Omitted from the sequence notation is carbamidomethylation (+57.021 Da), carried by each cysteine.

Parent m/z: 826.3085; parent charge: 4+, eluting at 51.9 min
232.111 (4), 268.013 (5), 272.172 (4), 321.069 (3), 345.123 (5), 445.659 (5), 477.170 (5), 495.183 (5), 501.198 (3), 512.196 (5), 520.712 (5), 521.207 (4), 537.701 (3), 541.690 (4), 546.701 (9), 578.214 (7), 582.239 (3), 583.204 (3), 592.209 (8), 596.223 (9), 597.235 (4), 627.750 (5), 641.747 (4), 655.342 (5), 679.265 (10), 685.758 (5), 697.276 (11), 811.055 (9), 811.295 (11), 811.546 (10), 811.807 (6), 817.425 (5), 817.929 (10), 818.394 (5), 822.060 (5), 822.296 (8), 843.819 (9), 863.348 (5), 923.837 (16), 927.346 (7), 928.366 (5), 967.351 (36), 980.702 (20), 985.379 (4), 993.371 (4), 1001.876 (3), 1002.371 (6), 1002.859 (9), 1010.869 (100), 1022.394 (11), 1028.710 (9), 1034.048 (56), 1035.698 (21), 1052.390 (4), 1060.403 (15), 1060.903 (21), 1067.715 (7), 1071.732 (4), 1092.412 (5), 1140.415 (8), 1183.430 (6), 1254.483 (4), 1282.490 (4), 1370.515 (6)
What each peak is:
321.07  internal CC
345.12  b3-H2O
477.17  y3-H2O
495.18  y3
512.20  b8 2+
578.21  y4-H2O
583.20  b9-H2O 2+
592.21  b9 2+
596.22  y4
641.75  b10 2+
679.27  b5
685.76  y10 2+
697.28  y5
822.06  p-NH3 4+
843.82  y12 2+
863.35  b7
923.84  y13 2+
927.35  y21 3+
967.35  y14 2+
980.70  y22 3+
985.38  y7
1001.88  y15-H2O 2+
1002.37  y15-NH3 2+
1010.87  y15 2+
1034.05  y23 3+
1060.40  y16 2+
1060.90  y16 2+ isotope
1067.72  y24 3+
1140.42  y17 2+
1183.43  b9
1254.48  a10
1282.49  b10
1370.52  y10
Matches: {"TTCCRPSCCVSSCCRPQCCQTTCCR": "almost certain, 99%"}
Modifications: only the fixed ones
Chemical formula: C118H200N46O45S10
Error: +2.0 ppm
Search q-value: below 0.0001
From protein: Keratin-associated protein 4-4 (KRTAP4-4, Q9BYR3)
Residues: 33-57
Taxon: Homo sapiens
Neutral mass: 3301.205 Da

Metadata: Species listed for the study: Homo sapiens and Mus musculus. Digested with trypsin. Mass spectrometer used: Q Exactive.